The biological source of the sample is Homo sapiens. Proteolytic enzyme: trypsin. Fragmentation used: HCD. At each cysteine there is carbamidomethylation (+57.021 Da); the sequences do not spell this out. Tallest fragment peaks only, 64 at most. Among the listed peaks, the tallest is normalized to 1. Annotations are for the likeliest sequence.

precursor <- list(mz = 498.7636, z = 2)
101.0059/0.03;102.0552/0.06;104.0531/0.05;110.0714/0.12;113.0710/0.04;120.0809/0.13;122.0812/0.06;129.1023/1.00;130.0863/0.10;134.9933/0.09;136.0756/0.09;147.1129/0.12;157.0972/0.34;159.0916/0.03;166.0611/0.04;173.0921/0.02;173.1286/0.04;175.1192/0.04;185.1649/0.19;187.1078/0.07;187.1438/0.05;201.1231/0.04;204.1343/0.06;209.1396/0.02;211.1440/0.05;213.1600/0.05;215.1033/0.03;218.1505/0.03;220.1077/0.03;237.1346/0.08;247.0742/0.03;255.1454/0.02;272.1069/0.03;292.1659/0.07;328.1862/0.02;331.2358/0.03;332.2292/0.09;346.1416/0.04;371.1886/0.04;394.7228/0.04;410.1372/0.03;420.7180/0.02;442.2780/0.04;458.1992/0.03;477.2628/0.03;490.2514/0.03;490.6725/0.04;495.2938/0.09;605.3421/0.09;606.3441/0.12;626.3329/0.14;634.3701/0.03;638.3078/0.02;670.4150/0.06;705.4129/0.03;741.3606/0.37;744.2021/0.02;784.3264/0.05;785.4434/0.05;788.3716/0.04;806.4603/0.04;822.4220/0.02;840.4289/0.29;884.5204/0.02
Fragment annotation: {"147.11": "y1", "204.13": "y2", "332.23": "y3", "495.29": "y4", "626.33": "y5", "741.36": "y6", "840.43": "y7", "420.72": "y7²⁺", "157.10": "b1", "371.19": "b3", "130.09": "y1-NH3", "187.11": "y2-NH3", "822.42": "y7-H2O", "129.10": "a1", "490.25": "p-NH3²⁺", "215.10": "int VD", "247.07": "int DM", "292.17": "int YK", "346.14": "int VDM", "410.14": "int DMY", "104.05": "Imm-M", "136.08": "Imm-Y"}
Best hit: (+43.01)-IVDMYKGK, high
Molecular formula: C44H73N11O13S | Matched intensity: 59% | Order taken from the database: none